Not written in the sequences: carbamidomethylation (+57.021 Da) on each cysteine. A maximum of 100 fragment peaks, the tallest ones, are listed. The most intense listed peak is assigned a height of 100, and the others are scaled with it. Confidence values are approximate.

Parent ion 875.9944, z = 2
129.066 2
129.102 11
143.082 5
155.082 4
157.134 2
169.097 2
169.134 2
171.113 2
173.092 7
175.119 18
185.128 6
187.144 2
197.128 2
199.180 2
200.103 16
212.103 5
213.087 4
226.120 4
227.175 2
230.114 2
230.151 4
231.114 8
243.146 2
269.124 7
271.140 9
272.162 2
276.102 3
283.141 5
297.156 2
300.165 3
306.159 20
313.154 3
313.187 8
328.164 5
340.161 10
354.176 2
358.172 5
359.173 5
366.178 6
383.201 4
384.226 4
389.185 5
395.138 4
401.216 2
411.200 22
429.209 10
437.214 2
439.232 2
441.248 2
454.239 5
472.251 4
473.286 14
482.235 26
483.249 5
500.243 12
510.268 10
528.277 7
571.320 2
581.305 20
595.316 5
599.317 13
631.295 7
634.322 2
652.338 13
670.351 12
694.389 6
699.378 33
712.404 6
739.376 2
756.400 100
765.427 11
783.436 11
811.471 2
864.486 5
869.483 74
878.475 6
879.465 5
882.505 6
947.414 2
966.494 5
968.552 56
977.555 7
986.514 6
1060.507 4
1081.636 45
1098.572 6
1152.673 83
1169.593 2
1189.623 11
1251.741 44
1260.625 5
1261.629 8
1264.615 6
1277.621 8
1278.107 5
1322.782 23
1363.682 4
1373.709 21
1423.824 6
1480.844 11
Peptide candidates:
1) AAGAGTAVALVIGPEGGLAR [secure]
Mods: none
Formula: C76H131N23O24
Calculated mass: 1749.9737 Da
Cleavages seen: 14 of 19
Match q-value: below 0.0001
Protein: Ribosomal RNA small subunit methyltransferase E (MXAN_1133, Q1DD80)
Matched peaks: {"175.12": "y1+", "473.29": "y5+", "699.38": "y7+", "756.40": "y8+", "869.48": "y9+", "968.55": "y10+", "1081.64": "y11+", "1152.67": "y12+", "1251.74": "y13+", "1322.78": "y14+", "1423.82": "y15+", "1480.84": "y16+", "143.08": "b2+", "200.10": "b3+", "271.14": "b4+", "328.16": "b5+", "429.21": "b6+", "500.24": "b7+", "599.32": "b8+", "670.35": "b9+", "783.44": "b10+", "882.51": "b11+", "739.38": "y8-NH3+", "411.20": "b6-H2O+", "482.24": "b7-H2O+", "581.31": "b8-H2O+", "652.34": "b9-H2O+", "765.43": "b10-H2O+", "864.49": "b11-H2O+", "243.15": "a4+", "300.17": "a5+", "401.22": "a6+", "472.25": "a7+", "571.32": "a8+", "129.07": "AG internal", "155.08": "GP internal", "157.13": "AL-CO internal", "171.11": "AV internal", "173.09": "TA internal", "185.13": "AL internal", "212.10": "AGT-H2O internal", "230.11": "AGT internal", "272.16": "TAV internal"}

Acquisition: The sample was sourced from Myxococcus xanthus DK 1622. Enzyme: trypsin. Spectra were acquired on Q Exactive.